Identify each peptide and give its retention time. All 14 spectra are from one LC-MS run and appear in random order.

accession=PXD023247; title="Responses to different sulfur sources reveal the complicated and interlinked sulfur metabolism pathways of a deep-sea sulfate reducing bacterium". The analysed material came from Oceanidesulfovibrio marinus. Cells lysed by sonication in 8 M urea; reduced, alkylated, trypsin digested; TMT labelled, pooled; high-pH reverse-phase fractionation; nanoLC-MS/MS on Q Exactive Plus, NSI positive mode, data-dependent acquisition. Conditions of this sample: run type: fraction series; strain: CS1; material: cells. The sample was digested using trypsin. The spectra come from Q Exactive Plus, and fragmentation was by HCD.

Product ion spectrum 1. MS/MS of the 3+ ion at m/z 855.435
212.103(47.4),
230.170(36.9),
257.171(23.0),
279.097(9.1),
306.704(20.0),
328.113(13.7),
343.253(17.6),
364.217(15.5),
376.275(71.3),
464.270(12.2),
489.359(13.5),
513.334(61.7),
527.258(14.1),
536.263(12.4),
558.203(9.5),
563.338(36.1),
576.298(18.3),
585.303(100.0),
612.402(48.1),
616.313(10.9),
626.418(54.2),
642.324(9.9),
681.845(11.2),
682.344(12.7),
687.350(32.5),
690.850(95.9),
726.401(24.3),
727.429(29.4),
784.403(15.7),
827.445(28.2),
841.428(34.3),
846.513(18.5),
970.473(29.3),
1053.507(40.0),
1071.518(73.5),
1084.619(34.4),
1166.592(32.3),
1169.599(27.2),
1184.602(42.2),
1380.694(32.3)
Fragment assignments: 376.28 (y1 +K(+229.16)) | 513.33 (y2 +H) | 257.17 (y2^2) | 612.40 (y3 +V) | 306.70 (y3^2) | 727.43 (y4 +N(+0.98)) | 364.22 (y4^2) | 1169.60 (y8) | 585.30 (y8^2) | 642.32 (y9^2 +N) | 1380.69 (y10 +P) | 690.85 (y10^2) | 464.27 (b2 +(+229.16)-YA) | 563.34 (b3 +V) | 726.40 (b4 +Y) | 841.43 (b5 +D) | 970.47 (b6 +E) | 1071.52 (b7 +T) | 1184.60 (b8 +I) | 576.30 (y8-H2O^2) | 681.85 (y10-H2O^2) | 1053.51 (b7-H2O) | 1166.59 (b8-H2O) | 212.10 (internal PN) | 279.10 (internal YD) | 558.20 (internal PTDEN(+0.98)) | 230.17 (cleaved tag) | 682.34 (y10-H2O^2 isotope)
Ranking:
1. (+229.16)-YAVYDETIPNPTDEN(+0.98)VHK(+229.16)	99%
Retention time: 35.9 min

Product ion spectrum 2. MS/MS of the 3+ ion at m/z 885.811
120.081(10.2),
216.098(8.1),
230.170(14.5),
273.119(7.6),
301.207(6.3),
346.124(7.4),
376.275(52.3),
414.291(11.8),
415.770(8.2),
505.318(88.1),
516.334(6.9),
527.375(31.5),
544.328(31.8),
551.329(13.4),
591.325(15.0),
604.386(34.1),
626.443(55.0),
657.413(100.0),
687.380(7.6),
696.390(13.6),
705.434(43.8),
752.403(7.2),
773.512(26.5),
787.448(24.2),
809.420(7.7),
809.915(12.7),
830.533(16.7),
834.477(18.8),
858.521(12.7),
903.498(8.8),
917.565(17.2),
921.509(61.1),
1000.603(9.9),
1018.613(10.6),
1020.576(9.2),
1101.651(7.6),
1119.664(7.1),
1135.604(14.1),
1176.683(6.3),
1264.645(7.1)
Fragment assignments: 376.28 (y1 +K(+229.16)) | 505.32 (y2 +E) | 604.39 (y3 +V) | 705.43 (y4 +T) | 834.48 (y5 +E) | 921.51 (y6 +S) | 1020.58 (y7 +V) | 1135.60 (y8 +N(+0.98)) | 1264.65 (y9 +E) | 301.21 (b1 +(+229.16)-A) | 414.29 (b2 +L) | 527.38 (b3 +I) | 626.44 (b4 +V) | 773.51 (b5 +F) | 830.53 (b6 +G) | 917.57 (b7 +S) | 1018.61 (b8 +T) | 1119.66 (b9 +T) | 1176.68 (b10 +G) | 903.50 (y6-H2O) | 1000.60 (b8-H2O) | 1101.65 (b9-H2O) | 216.10 (internal NT) | 273.12 (internal TGN) | 346.12 (internal TEN(+0.98)) | 120.08 (imm. F) | 230.17 (cleaved tag)
Ranking:
1. (+229.16)-ALIVFGSTTGNTEN(+0.98)VSETVEK(+229.16)	99%
Retention time: 47.9 min

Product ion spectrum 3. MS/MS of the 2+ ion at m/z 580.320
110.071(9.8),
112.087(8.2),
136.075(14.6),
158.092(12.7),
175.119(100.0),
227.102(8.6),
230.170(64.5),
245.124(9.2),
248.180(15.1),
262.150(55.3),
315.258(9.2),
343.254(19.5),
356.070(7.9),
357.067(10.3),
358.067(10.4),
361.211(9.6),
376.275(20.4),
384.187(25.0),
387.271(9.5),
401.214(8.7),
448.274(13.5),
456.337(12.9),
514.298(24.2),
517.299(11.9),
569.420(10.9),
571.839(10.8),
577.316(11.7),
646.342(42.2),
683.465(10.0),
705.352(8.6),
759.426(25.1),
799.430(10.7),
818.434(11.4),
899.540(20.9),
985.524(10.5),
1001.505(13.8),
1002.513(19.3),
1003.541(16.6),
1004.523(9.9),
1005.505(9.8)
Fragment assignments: 175.12 (y1 +R) | 401.21 (y3 +PE) | 514.30 (y4 +I) | 799.43 (y7 +GVE) | 361.21 (b1 +(+229.16)-M) | 517.30 (b3 +GV) | 646.34 (b4 +E) | 759.43 (b5 +I) | 985.52 (b7 +PE) | 158.09 (y1-NH3) | 384.19 (y3-NH3) | 112.09 (imm. R-NH3) | 230.17 (cleaved tag)
Ranking:
1. (+229.16)-MGVEIPER	98%
Retention time: 28.8 min

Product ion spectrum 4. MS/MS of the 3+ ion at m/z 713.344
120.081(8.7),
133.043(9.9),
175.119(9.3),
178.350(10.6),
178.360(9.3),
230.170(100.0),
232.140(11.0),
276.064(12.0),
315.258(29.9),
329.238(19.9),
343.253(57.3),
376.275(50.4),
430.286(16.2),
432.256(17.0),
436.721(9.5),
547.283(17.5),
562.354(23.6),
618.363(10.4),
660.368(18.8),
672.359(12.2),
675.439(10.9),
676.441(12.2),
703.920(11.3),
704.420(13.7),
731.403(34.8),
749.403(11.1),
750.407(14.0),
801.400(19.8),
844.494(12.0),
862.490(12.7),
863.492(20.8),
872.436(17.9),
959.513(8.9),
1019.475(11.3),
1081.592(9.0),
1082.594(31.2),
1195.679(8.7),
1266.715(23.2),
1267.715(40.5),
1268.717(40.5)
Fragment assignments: 175.12 (y1 +R) | 232.14 (y2 +G) | 432.26 (y4 +LS) | 547.28 (y5 +D) | 660.37 (y6 +L) | 731.40 (y7 +A) | 844.49 (y8 +I) | 959.51 (y9 +D) | 329.24 (b1 +(+229.16)-V) | 672.36 (b4 +PMD) | 801.40 (b5 +E) | 872.44 (b6 +A) | 1019.48 (b7 +M(+15.99)) | 133.04 (imm. C(cam)) | 230.17 (cleaved tag)
Ranking:
1. (+229.16)-VPMDEAM(+15.99)C(+57.02)DIALDLSGR	99%
Retention time: 46.1 min

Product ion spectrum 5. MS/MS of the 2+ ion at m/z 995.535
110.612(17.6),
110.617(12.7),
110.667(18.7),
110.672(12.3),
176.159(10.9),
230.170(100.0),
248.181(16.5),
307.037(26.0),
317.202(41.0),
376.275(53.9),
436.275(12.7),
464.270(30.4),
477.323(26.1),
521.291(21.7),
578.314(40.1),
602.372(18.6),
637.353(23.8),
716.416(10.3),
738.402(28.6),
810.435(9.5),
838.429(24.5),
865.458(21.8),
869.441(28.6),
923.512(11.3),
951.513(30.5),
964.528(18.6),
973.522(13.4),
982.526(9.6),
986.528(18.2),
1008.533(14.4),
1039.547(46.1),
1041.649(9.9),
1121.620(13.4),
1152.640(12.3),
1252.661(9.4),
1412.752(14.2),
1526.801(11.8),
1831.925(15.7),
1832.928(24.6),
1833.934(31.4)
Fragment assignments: 376.28 (y1 +K(+229.16)) | 477.32 (y2 +T) | 637.35 (y3 +C(+57.02)) | 738.40 (y4 +T) | 869.44 (y5 +M) | 982.53 (y6 +L) | 1039.55 (y7 +G) | 1152.64 (y8 +L) | 1412.75 (y10 +PY) | 1526.80 (y12 +GG) | 317.20 (b1 +(+229.16)-S) | 464.27 (b2 +F) | 521.29 (b3 +G) | 578.31 (b4 +G) | 838.43 (b6 +PY) | 951.51 (b7 +L) | 1008.53 (b8 +G) | 1121.62 (b9 +L) | 1252.66 (b10 +M) | 436.28 (a2) | 810.44 (a6) | 923.51 (a7) | 986.53 (precursor-H2O^2) | 230.17 (cleaved tag)
Ranking:
1. (+229.16)-SFGGPYLGLMTC(+57.02)TK(+229.16)	99%
Retention time: 49.7 min

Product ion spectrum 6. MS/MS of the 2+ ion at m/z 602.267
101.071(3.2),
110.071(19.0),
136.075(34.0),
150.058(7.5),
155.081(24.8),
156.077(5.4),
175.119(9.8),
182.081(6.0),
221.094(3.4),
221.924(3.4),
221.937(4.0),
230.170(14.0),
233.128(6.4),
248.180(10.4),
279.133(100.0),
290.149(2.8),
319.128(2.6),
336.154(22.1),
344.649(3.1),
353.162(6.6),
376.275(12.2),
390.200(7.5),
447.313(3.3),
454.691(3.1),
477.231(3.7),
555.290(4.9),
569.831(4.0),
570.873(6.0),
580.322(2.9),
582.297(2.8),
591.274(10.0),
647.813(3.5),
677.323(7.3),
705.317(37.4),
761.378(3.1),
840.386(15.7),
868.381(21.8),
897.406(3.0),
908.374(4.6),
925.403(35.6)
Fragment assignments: 182.08 (y1 +Y) | 279.13 (y2 +P) | 336.15 (y3 +G) | 390.20 (b1 +(+229.16)-C(+57.02)) | 477.23 (b2 +S) | 591.27 (b3 +N) | 705.32 (b4 +N) | 868.38 (b5 +Y) | 925.40 (b6 +G) | 908.37 (b6-NH3) | 677.32 (a4) | 840.39 (a5) | 897.41 (a6) | 155.08 (internal GP) | 136.08 (imm. Y) | 230.17 (cleaved tag)
Ranking:
1. (+229.16)-C(+57.02)SNNYGPY	99%
Retention time: 20.6 min

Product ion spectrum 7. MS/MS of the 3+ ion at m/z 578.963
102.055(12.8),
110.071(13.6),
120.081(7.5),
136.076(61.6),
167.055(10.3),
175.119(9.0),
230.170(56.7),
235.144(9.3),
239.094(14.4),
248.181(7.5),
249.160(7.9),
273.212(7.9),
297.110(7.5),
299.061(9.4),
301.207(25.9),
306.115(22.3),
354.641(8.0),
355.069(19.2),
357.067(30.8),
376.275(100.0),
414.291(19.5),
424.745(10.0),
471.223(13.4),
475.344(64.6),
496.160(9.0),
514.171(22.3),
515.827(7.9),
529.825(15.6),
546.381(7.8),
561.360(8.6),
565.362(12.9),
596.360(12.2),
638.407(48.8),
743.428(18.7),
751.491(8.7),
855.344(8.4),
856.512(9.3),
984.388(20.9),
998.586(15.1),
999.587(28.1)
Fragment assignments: 376.28 (y1 +K(+229.16)) | 475.34 (y2 +V) | 638.41 (y3 +Y) | 751.49 (y4 +I) | 514.17 (b4) | 306.12 (b5^2 +P) | 354.64 (b6^2 +P) | 855.34 (b7 +F) | 984.39 (b8 +E) | 496.16 (b4-H2O) | 297.11 (b5-H2O^2) | 471.22 (internal PPFE) | 102.06 (imm. E) | 110.07 (imm. H) | 120.08 (imm. F) | 136.08 (imm. Y) | 230.17 (cleaved tag)
Ranking:
1. HDC(+57.02)TPPFEIYVK(+229.16)	99%
Retention time: 38.1 min

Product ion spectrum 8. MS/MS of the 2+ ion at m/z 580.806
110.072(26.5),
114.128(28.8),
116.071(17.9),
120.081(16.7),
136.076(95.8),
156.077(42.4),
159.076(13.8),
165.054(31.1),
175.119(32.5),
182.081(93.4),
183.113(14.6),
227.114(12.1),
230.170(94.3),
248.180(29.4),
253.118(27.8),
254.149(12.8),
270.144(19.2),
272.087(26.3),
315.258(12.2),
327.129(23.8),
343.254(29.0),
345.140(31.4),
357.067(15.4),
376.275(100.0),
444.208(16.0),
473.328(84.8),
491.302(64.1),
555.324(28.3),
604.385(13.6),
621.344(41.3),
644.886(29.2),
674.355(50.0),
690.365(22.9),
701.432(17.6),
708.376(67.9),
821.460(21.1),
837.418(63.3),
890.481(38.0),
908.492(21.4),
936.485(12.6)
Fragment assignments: 182.08 (y1 +Y) | 253.12 (y2 +A) | 621.34 (b3 +(+229.16)-YVE) | 708.38 (b4 +S) | 821.46 (b5 +L) | 908.49 (b6 +S) | 690.37 (b4-H2O) | 890.48 (b6-H2O) | 136.08 (imm. Y) | 230.17 (cleaved tag)
Ranking:
1. (+229.16)-YVESLSAY	99%
Retention time: 37.9 min

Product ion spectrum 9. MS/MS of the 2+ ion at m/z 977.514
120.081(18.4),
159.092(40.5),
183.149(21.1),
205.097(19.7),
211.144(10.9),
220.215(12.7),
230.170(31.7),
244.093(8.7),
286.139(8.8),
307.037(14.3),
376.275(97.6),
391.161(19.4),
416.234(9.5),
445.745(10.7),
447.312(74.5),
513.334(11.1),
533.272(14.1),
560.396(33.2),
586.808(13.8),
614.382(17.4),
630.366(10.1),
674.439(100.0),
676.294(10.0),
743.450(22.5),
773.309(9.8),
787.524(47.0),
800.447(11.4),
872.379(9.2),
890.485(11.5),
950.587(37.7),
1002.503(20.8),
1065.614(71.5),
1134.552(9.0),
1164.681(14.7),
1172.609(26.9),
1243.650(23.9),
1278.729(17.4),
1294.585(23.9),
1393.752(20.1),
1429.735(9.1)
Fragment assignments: 376.28 (y1 +K(+229.16)) | 447.31 (y2 +A) | 560.40 (y3 +L) | 674.44 (y4 +N) | 787.52 (y5 +I) | 950.59 (y6 +Y) | 1065.61 (y7 +D) | 1164.68 (y8 +V) | 1278.73 (y9 +N) | 1393.75 (y10 +D) | 205.10 (b2 +FG) | 391.16 (b4 +AD) | 676.29 (b7 +GLD) | 773.31 (b8-NH3) | 872.38 (b9-NH3) | 244.09 (internal GAD) | 286.14 (internal DGL) | 120.08 (imm. F) | 230.17 (cleaved tag)
Ranking:
1. FGADGLDNVDYINLAK(+229.16)	99%
Retention time: 49.6 min

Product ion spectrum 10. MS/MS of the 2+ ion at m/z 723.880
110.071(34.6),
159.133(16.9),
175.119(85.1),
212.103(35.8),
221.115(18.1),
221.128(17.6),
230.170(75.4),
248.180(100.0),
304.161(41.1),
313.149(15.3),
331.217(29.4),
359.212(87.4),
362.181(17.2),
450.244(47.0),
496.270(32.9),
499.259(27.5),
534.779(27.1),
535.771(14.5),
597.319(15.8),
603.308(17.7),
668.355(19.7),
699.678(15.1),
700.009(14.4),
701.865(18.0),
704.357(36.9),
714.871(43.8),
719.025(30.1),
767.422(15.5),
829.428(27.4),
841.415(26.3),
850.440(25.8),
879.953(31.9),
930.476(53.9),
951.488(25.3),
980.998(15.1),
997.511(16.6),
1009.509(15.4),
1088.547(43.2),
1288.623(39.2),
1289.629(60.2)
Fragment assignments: 175.12 (y1 +R) | 450.24 (y4 +AFG) | 850.44 (y8) | 951.49 (y9 +T) | 1088.55 (y10 +H) | 359.21 (b1 +(+229.16)-E) | 496.27 (b2 +H) | 597.32 (b3 +T) | 668.36 (b4 +A) | 767.42 (b5 +V) | 997.51 (b7 +TE) | 499.26 (b7^2) | 534.78 (b8^2 +A) | 362.18 (y3-NH3) | 535.77 (y10-H2O^2) | 331.22 (a1) | 714.87 (precursor-H2O^2) | 110.07 (imm. H) | 230.17 (cleaved tag)
Ranking:
1. (+229.16)-EHTAVTEAFGR	99%
Retention time: 18.6 min

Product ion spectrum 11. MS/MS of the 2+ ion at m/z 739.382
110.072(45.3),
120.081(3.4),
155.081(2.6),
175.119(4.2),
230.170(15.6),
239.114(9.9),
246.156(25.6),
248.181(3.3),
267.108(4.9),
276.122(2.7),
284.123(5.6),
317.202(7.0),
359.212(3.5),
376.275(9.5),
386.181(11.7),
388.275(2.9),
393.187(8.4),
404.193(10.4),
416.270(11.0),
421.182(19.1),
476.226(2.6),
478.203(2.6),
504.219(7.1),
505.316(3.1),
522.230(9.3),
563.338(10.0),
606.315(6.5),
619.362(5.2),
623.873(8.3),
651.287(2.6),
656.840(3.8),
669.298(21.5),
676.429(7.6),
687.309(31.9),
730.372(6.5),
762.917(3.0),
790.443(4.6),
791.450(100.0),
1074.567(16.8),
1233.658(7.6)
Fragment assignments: 404.19 (y3 +HTF) | 687.31 (y6 +PGE) | 317.20 (b1 +(+229.16)-S) | 416.27 (b2 +V) | 563.34 (b3 +F) | 676.43 (b4 +L) | 791.45 (b5 +D) | 1074.57 (b8 +PGE) | 606.32 (b9^2 +H) | 656.84 (b10^2 +T) | 386.18 (y3-H2O) | 669.30 (y6-H2O) | 388.28 (a2) | 730.37 (precursor-H2O^2) | 155.08 (internal PG) | 239.11 (internal HT) | 267.11 (internal EH) | 284.12 (internal PGE) | 421.18 (internal PGEH) | 522.23 (internal PGEHT) | 110.07 (imm. H) | 120.08 (imm. F) | 230.17 (cleaved tag)
Ranking:
1. (+229.16)-SVFLDPGEHTF	99%
Retention time: 43.4 min

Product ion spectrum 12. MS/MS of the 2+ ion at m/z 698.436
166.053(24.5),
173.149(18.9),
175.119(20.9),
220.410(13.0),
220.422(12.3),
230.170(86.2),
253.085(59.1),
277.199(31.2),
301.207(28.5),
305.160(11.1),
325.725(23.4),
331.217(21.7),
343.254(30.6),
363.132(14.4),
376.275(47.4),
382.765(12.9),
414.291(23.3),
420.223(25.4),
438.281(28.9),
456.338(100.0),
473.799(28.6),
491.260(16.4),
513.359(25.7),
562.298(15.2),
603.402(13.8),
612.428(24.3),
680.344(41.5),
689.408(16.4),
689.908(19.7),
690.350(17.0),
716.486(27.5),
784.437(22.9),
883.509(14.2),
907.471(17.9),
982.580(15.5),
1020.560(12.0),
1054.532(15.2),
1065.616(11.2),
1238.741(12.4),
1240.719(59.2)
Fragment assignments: 376.28 (y1 +K(+229.16)) | 784.44 (y5) | 883.51 (y6 +V) | 982.58 (y7 +V) | 301.21 (b1 +(+229.16)-A) | 414.29 (b2 +I) | 513.36 (b3 +V) | 612.43 (b4 +V) | 230.17 (cleaved tag)
Ranking:
1. (+229.16)-AIVVSSFSK(+229.16)	99%
Retention time: 38.4 min

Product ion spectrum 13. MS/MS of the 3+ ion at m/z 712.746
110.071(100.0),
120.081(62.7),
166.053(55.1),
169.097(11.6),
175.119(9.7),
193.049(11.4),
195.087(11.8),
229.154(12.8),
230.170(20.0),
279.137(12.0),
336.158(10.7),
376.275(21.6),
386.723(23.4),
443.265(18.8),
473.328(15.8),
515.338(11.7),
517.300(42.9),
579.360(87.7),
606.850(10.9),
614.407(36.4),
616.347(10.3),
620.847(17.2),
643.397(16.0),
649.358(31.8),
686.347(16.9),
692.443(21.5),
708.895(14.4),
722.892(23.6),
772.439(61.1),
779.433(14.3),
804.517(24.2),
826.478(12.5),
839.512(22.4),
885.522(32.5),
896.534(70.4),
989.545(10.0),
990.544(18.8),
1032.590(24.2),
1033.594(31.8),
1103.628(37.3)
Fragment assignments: 229.15 (y2 +PL) | 579.36 (y5 +PPR) | 692.44 (y6 +L) | 839.51 (y7 +F) | 896.53 (y8 +G) | 1033.59 (y9 +H) | 517.30 (y9^2) | 515.34 (b3 +(+229.16)-TLA) | 643.40 (b4 +Q) | 772.44 (b5 +E) | 885.52 (b6 +I) | 1032.59 (b7 +F) | 1103.63 (b8 +A) | 620.85 (b9^2 +H) | 649.36 (b10^2 +G) | 722.89 (b11^2 +F) | 779.43 (b12^2 +L) | 195.09 (internal HG) | 110.07 (imm. H) | 120.08 (imm. F) | 230.17 (cleaved tag)
Ranking:
1. (+229.16)-TLAQEIFAHGFLPPRPL	99%
Retention time: 56.7 min

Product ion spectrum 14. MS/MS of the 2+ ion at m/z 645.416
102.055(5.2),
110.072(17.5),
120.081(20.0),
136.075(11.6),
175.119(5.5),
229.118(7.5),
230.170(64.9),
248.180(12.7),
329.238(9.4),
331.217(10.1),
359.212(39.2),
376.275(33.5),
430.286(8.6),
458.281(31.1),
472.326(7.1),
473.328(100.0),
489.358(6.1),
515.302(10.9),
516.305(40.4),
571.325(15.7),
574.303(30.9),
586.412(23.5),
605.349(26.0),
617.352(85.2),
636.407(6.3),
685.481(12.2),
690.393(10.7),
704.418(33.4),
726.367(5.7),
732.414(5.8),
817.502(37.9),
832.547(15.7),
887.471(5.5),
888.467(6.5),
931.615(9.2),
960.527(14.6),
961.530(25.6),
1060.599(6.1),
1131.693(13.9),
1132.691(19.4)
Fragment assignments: 376.28 (y1 +K(+229.16)) | 473.33 (y2 +P) | 586.41 (y3 +L) | 685.48 (y4 +V) | 832.55 (y5 +F) | 931.62 (y6 +V) | 359.21 (b1 +(+229.16)-E) | 458.28 (b2 +V) | 605.35 (b3 +F) | 704.42 (b4 +V) | 817.50 (b5 +L) | 331.22 (a1) | 430.29 (a2) | 636.41 (precursor-H2O^2) | 102.06 (imm. E) | 120.08 (imm. F) | 230.17 (cleaved tag)
Ranking:
1. (+229.16)-EVFVLPK(+229.16)	99%
Retention time: 45.3 min